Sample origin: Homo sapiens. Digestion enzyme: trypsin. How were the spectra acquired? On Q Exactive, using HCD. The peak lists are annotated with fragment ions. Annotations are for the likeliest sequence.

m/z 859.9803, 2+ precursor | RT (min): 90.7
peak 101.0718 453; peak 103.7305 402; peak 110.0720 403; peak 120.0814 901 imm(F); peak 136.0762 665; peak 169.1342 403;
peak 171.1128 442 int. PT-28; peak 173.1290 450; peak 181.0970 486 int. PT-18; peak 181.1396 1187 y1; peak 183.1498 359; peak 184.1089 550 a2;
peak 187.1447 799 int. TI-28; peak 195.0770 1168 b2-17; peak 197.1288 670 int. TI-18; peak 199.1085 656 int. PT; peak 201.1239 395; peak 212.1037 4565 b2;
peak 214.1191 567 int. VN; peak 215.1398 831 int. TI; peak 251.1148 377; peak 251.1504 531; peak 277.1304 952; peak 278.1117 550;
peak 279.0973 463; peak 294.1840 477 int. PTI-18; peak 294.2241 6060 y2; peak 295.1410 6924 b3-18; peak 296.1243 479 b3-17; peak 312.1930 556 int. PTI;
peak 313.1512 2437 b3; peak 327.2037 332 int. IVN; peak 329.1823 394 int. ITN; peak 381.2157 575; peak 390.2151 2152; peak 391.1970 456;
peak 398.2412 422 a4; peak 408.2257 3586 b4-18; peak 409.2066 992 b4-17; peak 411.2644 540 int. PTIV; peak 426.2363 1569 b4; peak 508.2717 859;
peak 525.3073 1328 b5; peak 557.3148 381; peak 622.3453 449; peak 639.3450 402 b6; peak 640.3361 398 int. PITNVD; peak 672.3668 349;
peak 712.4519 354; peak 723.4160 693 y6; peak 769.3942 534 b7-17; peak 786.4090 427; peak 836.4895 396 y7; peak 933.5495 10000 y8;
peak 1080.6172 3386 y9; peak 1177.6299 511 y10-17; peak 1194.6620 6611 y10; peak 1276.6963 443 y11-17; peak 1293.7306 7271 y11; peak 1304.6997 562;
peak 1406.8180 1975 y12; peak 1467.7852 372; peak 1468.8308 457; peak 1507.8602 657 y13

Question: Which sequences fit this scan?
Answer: NPTIVNFPITNVDLR[Label:13C(6)]
Match probability: 99%